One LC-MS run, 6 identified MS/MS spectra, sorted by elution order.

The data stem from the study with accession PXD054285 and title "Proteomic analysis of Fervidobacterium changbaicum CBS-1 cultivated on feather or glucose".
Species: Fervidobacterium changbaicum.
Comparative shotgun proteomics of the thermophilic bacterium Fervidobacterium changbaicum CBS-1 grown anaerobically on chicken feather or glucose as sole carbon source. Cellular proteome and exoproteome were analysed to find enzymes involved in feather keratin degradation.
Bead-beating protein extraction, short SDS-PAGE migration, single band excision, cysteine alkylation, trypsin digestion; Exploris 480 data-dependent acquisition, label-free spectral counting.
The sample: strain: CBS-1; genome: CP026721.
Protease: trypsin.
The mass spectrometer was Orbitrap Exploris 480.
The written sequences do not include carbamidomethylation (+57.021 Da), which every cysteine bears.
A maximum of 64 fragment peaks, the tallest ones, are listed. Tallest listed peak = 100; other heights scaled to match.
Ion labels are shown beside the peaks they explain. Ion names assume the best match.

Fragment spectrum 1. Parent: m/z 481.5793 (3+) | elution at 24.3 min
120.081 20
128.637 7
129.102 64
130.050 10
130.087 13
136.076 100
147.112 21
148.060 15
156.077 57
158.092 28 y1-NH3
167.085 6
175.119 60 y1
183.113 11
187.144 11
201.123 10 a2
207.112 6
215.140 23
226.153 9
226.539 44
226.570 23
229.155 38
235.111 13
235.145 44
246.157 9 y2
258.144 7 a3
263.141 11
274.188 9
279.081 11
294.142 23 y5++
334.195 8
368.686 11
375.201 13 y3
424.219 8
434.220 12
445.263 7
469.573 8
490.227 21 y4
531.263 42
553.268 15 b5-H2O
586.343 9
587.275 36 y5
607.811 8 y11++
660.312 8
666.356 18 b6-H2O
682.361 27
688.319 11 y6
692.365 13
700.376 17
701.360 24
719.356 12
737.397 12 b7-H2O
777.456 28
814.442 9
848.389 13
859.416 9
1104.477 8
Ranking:
#1 EVGREIATPDEAR, 0.99
Elemental formula: C59H99N19O23
Explained intensity: 24%
Bond coverage: 7 of 12

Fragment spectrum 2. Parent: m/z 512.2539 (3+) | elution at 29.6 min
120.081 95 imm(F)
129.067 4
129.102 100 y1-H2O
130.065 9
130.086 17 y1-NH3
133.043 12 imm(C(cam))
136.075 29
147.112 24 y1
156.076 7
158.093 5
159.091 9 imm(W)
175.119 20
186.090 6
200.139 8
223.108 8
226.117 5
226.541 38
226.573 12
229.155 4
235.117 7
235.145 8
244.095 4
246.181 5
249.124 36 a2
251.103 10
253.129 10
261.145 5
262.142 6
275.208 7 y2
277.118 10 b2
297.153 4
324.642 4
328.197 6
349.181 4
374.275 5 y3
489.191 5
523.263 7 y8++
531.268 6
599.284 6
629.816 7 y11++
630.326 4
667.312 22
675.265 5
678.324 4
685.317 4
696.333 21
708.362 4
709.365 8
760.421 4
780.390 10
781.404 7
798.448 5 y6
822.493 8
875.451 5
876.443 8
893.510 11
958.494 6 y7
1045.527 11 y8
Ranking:
#1 FEGGVSCTWHVKK, 0.99
Elemental formula: C69H103N19O19S
Explained intensity: 49%
Bond coverage: 7 of 12

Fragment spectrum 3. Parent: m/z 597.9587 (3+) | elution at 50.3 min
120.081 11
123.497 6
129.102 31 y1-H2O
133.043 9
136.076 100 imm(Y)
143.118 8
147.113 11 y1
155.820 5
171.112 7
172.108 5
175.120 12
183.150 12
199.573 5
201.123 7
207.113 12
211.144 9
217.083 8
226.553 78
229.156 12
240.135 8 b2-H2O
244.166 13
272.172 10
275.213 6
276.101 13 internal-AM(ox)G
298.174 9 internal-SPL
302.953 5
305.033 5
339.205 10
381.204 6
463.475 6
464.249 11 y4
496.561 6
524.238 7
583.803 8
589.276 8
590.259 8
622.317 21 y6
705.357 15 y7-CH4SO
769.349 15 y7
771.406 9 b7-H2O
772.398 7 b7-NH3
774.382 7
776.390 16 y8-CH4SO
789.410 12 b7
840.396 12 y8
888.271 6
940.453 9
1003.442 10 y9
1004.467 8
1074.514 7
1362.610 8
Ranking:
#1 EKSPLYAYAM(ox)GTGPYK, 0.90
Elemental formula: C82H122N18O25S
Explained intensity: 46%
Bond coverage: 6 of 15

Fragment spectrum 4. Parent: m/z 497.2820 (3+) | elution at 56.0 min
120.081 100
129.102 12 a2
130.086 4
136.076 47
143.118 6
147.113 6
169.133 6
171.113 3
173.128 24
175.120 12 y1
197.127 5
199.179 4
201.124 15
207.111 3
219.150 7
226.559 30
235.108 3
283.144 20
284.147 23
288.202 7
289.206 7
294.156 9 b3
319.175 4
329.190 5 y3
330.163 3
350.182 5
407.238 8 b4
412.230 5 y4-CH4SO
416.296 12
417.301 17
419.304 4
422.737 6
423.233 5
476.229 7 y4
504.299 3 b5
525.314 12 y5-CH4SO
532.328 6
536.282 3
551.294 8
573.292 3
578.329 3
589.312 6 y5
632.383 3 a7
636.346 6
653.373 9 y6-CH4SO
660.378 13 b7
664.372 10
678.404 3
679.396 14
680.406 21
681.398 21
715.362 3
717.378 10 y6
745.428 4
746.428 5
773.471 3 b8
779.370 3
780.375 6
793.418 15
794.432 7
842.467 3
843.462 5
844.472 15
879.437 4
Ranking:
#1 VGHLPVGIQIM(ox)GPR, 0.90
Elemental formula: C66H112N20O17S
Explained intensity: 18%
Bond coverage: 9 of 13

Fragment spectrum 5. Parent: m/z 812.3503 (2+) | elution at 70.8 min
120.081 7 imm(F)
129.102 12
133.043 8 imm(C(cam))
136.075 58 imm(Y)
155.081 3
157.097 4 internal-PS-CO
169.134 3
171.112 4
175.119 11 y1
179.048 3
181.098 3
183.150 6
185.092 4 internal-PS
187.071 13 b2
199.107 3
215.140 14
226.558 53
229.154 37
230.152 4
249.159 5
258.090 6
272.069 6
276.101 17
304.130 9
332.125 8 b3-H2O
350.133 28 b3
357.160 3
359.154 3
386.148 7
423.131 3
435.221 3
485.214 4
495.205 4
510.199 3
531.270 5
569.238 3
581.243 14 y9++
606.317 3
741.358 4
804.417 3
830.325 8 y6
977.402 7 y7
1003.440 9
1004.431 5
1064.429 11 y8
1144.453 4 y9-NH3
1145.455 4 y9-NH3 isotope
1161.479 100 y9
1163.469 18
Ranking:
#1 EGYIPSFCTACYR, 0.99
Elemental formula: C71H102N18O22S2
Explained intensity: 52%
Bond coverage: 7 of 12

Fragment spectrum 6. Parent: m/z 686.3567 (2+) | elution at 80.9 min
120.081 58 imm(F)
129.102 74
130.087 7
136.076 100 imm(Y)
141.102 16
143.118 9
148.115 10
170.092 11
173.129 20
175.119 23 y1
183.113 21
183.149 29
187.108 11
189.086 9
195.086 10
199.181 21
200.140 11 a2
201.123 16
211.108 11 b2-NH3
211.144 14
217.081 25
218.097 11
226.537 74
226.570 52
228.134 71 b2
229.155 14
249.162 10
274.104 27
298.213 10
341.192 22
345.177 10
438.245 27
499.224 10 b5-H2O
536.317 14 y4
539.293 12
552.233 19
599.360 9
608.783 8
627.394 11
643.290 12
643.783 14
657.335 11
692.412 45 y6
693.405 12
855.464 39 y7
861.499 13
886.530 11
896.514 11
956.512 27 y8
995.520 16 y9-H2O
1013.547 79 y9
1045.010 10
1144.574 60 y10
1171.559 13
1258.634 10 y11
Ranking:
#1 INMGTYGVFTIR, 0.99
Elemental formula: C62H98N16O17S
Explained intensity: 44%
Bond coverage: 8 of 11